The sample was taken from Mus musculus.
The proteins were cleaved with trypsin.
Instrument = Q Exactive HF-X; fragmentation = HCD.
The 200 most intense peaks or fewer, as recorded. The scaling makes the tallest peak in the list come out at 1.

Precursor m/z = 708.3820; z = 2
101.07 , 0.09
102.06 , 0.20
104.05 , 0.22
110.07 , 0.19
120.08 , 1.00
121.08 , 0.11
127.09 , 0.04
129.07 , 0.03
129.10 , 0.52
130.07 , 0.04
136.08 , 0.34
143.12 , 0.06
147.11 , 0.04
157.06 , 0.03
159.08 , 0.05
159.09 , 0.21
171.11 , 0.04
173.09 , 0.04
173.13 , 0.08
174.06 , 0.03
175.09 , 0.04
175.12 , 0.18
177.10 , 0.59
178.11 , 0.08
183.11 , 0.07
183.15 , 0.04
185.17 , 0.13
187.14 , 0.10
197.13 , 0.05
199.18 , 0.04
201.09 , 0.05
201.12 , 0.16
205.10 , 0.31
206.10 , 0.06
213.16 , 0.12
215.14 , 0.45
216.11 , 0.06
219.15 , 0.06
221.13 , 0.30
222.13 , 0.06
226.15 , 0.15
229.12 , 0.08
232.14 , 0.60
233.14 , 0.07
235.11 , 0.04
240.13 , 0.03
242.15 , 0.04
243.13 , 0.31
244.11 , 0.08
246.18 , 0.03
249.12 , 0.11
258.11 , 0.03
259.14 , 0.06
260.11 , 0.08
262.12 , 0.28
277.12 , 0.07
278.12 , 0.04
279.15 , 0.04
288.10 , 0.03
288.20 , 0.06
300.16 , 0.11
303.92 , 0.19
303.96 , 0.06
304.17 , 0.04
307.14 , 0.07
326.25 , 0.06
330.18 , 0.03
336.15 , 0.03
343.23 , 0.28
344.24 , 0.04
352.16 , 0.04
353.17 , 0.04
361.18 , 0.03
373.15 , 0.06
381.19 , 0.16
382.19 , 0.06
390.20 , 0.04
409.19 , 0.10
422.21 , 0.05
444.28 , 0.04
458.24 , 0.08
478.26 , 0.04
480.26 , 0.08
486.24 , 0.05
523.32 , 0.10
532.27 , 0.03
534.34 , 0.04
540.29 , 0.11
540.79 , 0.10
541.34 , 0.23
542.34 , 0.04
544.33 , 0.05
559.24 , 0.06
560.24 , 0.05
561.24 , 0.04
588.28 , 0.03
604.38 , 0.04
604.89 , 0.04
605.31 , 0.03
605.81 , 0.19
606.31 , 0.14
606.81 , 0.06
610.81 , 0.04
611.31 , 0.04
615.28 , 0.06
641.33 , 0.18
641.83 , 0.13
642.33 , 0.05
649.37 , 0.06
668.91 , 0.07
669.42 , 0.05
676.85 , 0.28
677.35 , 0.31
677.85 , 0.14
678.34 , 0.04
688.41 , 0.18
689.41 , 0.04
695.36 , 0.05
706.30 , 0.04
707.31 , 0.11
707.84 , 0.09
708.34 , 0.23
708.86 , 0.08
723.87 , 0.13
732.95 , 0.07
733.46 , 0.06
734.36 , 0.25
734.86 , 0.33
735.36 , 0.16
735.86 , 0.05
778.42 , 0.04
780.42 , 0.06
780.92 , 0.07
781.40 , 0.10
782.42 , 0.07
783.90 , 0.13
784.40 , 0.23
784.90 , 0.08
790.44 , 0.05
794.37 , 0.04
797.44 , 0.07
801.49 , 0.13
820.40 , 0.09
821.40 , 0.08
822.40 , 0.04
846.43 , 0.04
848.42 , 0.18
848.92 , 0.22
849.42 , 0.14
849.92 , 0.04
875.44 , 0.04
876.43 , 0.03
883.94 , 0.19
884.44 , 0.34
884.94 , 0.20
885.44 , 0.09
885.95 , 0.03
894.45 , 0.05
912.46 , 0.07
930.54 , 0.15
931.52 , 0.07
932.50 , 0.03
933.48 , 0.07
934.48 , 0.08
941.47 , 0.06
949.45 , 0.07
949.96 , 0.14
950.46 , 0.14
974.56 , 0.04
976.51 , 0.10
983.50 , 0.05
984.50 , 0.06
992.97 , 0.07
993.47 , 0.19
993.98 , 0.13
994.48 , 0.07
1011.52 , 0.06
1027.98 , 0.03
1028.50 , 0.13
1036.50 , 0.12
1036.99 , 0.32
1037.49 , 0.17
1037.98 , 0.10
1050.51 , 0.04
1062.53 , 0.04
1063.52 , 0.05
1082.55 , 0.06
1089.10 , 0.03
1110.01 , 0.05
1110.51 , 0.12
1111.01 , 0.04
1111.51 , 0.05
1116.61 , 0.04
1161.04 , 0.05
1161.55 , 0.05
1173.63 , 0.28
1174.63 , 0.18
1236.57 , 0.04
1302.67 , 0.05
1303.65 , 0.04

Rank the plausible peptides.
* LEGWELFPTPKV - confident, 98%

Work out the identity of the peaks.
{"102.06": "imm. E", "120.08": "imm. F", "121.08": "imm. F 13C", "159.09": "imm. W", "215.14": "a2", "243.13": "b2", "246.18": "y2", "300.16": "b3", "343.23": "y3", "344.24": "y3 13C", "373.15": "internal EGW", "390.20": "internal ELF", "444.28": "y4", "458.24": "a4", "486.24": "b4", "523.32": "y5-H2O", "541.34": "y5", "542.34": "y5 13C", "615.28": "b5", "641.33": "b11-NH3²⁺", "641.83": "b11-NH3²⁺ 13C", "688.41": "y6", "801.49": "y7", "875.44": "b7", "930.54": "y8", "1116.61": "y9", "1173.63": "y10", "1174.63": "y10 13C", "1302.67": "y11"}

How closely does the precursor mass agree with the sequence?
Theoretical m/z = 708.3821, thus error = -0.1 ppm.